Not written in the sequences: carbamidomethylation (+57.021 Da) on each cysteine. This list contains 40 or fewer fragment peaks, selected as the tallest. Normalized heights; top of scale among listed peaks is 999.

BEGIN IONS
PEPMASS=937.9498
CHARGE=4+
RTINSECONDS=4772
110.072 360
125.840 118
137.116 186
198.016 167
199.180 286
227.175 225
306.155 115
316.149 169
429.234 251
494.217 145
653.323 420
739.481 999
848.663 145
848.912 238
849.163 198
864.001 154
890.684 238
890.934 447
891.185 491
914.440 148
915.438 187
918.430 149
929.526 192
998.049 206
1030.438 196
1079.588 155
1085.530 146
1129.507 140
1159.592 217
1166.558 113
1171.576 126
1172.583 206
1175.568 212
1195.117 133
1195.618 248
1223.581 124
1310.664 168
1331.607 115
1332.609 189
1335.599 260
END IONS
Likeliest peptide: GMPAHFSDSAQTEACYHMLSRPQPPPDPLLLQR isolated at M+1 (favoured) or GMPAHFSDSAQ[Deamidated]TEACYHMLSRPQPPPDPLLLQR (outside chance)
Protein match: Fermitin family homolog 3 (FERMT3, Q86UX7)
Protein's organism: Homo sapiens
Ion assignments, assuming the first: 110.072: imm H, 306.155: int(PAH), 494.217: b5, 739.481: y6, 864.001: y15++, 890.684: y31++++, 890.934: y31++++ iso1, 891.185: y31++++ iso2, 929.526: y16++, 998.049: y17++, 1079.588: y18++, 1085.530: y28+++, 1159.592: y19++, 1195.117: y20++, 1195.618: y20++ iso1

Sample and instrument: Sample species: Homo sapiens. Recorded for this sample: material: Burkitt lymphoma cells; extract: whole proteome; method: Q Exactive LC-MS/MS. Proteins were digested with trypsin. Frag. method: HCD.